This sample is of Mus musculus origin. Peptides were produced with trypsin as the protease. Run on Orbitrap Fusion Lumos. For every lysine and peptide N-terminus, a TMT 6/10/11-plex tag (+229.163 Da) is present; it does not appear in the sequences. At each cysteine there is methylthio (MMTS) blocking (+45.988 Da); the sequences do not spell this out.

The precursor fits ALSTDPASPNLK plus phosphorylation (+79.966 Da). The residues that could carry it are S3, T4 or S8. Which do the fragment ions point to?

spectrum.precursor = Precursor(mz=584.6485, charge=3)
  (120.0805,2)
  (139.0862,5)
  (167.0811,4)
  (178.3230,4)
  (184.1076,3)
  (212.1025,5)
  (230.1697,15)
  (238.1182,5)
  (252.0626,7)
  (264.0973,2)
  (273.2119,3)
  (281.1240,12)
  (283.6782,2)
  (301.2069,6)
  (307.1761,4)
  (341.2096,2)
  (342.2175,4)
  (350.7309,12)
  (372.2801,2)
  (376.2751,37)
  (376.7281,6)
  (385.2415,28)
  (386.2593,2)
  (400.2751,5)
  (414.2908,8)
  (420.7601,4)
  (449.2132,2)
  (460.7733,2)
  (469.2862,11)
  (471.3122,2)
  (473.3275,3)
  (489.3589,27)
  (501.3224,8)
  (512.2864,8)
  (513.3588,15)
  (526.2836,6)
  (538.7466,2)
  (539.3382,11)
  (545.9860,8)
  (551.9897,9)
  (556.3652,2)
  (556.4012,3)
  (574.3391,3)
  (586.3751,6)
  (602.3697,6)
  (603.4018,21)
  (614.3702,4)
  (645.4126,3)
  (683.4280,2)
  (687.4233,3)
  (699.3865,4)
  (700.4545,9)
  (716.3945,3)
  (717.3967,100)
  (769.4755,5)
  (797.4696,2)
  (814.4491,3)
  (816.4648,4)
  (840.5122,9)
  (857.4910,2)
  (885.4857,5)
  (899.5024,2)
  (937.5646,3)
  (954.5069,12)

Site assignment: S8 (ALSTDPAS[Phospho]PNLK). b4 at 602.3697, b5 at 717.3967 and b7 at 885.4857 can be matched with the modification on S8, but not with it on T4. When tested against b3 at 501.3224, b4 at 602.3697 and b5 at 717.3967, the placement at S8 holds and the placement at S3 does not.

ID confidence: 99%
Ions assigned:
y1 376.2751
y2 489.3589
y3 603.4018
y4 700.4545
y4 2+ 350.7309
b1 301.2069
b2 414.2908
b3 501.3224
b4 602.3697
b5 717.3967
b6 814.4491
b7 885.4857
y3-NH3 586.3751
y4-NH3 683.4280
y4-NH3 2+ 342.2175
y5-H3PO4 769.4755
y5-H3PO4 2+ 385.2415
y6-H3PO4 840.5122
y6-H3PO4 2+ 420.7601
y7-H3PO4 937.5646
y7-H3PO4 2+ 469.2862
b5-H2O 699.3865
b8-H3PO4 954.5069
a1 273.2119
a3 473.3275
a7 857.4910
precursor-H3PO4 3+ 551.9897
internal PN-CO 184.1076
internal PN 212.1025
intact tag 230.1697